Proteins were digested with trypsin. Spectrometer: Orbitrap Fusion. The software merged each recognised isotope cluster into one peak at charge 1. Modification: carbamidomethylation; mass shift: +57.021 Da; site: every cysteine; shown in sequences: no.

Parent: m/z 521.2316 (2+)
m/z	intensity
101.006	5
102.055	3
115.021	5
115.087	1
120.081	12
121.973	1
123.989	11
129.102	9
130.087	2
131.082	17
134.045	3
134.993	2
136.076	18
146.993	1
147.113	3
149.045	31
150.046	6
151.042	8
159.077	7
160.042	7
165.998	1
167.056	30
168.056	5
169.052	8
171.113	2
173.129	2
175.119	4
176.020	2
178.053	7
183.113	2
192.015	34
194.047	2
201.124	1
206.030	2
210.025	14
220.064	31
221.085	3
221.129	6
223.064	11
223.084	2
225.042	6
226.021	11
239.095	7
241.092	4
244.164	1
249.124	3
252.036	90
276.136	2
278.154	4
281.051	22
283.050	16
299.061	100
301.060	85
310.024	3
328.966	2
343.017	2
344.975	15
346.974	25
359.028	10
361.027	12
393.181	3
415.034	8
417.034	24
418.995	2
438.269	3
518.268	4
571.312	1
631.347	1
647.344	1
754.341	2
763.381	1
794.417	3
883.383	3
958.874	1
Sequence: SAEDFVDMK 90%
PTMs: none | Bonds covered: 5 of 8 | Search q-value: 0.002 | Neutral mass: 1040.449 Da | Order not fixed by the main ion series: S1-A2, D4-V6
Annotation:
  102.055 immonium E
  120.081 immonium F
  129.102 y1-H2O
  130.087 y1-NH3
  131.082 a2
  147.113 y1
  159.077 b2
  278.154 y2
  393.181 y3
  754.341 y6
  883.383 y7